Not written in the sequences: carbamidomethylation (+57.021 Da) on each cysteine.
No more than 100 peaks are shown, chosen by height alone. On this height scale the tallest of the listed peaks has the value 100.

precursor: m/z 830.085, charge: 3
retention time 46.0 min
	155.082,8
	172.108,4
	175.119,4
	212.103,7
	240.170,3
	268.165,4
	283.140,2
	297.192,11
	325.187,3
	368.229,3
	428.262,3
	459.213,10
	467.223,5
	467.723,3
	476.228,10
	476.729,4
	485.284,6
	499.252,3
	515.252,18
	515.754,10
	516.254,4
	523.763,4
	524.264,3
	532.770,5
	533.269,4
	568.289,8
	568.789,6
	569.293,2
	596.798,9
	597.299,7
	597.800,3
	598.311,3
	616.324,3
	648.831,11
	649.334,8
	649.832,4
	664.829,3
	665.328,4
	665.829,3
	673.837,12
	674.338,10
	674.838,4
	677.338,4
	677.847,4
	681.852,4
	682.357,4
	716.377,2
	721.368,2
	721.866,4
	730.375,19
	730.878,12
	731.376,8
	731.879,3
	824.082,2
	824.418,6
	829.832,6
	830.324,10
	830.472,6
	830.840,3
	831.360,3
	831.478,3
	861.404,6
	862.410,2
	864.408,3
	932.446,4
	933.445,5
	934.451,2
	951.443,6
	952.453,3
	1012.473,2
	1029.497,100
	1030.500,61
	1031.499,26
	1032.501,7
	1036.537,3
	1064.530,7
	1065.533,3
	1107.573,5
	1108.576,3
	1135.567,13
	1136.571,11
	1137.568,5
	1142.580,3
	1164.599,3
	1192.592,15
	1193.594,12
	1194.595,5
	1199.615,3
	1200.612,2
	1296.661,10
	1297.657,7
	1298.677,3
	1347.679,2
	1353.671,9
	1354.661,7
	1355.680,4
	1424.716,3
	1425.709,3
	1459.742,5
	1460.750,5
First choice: GGGMRPPPNSLAGPGLPAMNMGPGVR 99%
Modifications: none | Calculated mass: 2487.2297 Da | Matched intensity: 86% | Bond coverage: 16 of 25 | Measured neutral mass: 2487.233 Da | Stretches of unproven order: G1-R5, P6-N9, P23-V25
Marked peaks: 155.08 internal GP, 175.12 y1, 212.10 internal PN, 268.17 internal PGL, 283.14 internal AGPG, 325.19 internal GPGL, 428.26 y4, 459.21 b5, 467.22 b10-H2O++, 467.72 b10-H2O++ isotope, 476.23 b10++, 476.73 b10++ isotope, 485.28 y5, 515.25 y10++, 515.75 y10++ isotope, 516.25 y10++ 2nd isotope, 523.76 b11-H2O++, 524.26 b11-H2O++ isotope, 532.77 b11++, 533.27 b11++ isotope, 568.29 b12++, 568.79 b12++ isotope, 569.29 b12++ 2nd isotope, 596.80 b13++, 597.30 b13++ isotope, 597.80 b13++ 2nd isotope, 616.32 y6, 648.83 y13++, 649.33 y13++ isotope, 649.83 y13++ 2nd isotope, 664.83 b15-H2O++, 665.33 b15-NH3++, 665.83 b15-NH3++ isotope, 673.84 b15++, 674.34 b15++ isotope, 674.84 b15++ 2nd isotope, 677.34 y14++, 721.37 b16-H2O++, 721.87 b16-NH3++, 730.38 y7, 731.38 y7 isotope, 824.08 prec-H2O+++, 824.42 prec-NH3+++, 861.40 y8, 862.41 y8 isotope, 864.41 b9, 932.45 y9, 933.45 b10-H2O, 934.45 b10-H2O isotope, 951.44 b10, 952.45 b10 isotope, 1012.47 y10-NH3, 1029.50 y10, 1030.50 y10 isotope, 1031.50 y10 2nd isotope, 1032.50 y10 3rd isotope, 1036.54 a11, 1064.53 b11, 1065.53 b11 isotope, 1107.57 a12, 1108.58 a12 isotope, 1135.57 b12, 1136.57 b12 isotope, 1137.57 b12 2nd isotope, 1142.58 y11, 1164.60 a13, 1192.59 b13, 1193.59 b13 isotope, 1194.60 b13 2nd isotope, 1199.62 y12, 1200.61 y12 isotope, 1296.66 y13, 1297.66 y13 isotope, 1353.67 y14, 1424.72 y15, 1425.71 y15 isotope, 1459.74 b16, 1460.75 b16 isotope

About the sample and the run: Taxonomy: Homo sapiens. Acquired with HCD fragmentation.